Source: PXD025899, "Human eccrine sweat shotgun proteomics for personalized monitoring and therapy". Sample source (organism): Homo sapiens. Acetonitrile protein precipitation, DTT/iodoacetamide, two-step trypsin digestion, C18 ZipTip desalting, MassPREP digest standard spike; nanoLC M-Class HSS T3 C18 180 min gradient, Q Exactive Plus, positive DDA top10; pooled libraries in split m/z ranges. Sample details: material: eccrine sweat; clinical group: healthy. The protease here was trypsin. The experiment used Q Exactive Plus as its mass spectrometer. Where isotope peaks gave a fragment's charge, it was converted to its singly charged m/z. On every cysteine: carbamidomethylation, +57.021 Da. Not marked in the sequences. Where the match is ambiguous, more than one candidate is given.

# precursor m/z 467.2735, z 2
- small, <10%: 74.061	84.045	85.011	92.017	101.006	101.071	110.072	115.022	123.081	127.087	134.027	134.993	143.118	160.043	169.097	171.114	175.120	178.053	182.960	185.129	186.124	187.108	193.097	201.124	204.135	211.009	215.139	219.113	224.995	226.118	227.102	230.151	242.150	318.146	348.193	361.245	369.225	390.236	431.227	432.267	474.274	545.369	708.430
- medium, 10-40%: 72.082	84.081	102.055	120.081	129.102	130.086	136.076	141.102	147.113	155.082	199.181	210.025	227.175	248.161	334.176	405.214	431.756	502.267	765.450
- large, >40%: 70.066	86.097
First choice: APGYLAITK (confidence 99%)
Molecular formula: C44H72N10O12; Calculated monoisotopic mass: 932.5331 Da; Precursor error: -0.7 ppm; Bond coverage: 8 of 8; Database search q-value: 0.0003; Neutral mass: 932.532 Da; Termini: one end was not made by the enzyme
What each peak is: 70.066 = imm P | 74.061 = imm T | 84.081 = imm K-NH3 | 86.097 = imm L/I | 127.087 = internal-PG-CO | 129.102 = y1-H2O | 130.086 = y1-NH3 | 136.076 = imm Y | 141.102 = a2 | 147.113 = y1 | 155.082 = internal-PG | 169.097 = b2 | 185.129 = internal-LA | 215.139 = internal-IT | 226.118 = b3 | 230.151 = y2-H2O | 248.161 = y2 | 318.146 = internal-PGY | 334.176 = internal-GYL | 348.193 = internal-YLA | 361.245 = y3 | 405.214 = internal-GYLA | 431.227 = internal-PGYL | 431.756 = y8 2+ | 474.274 = a5 | 502.267 = b5 | 545.369 = y5 | 708.430 = y6 | 765.450 = y7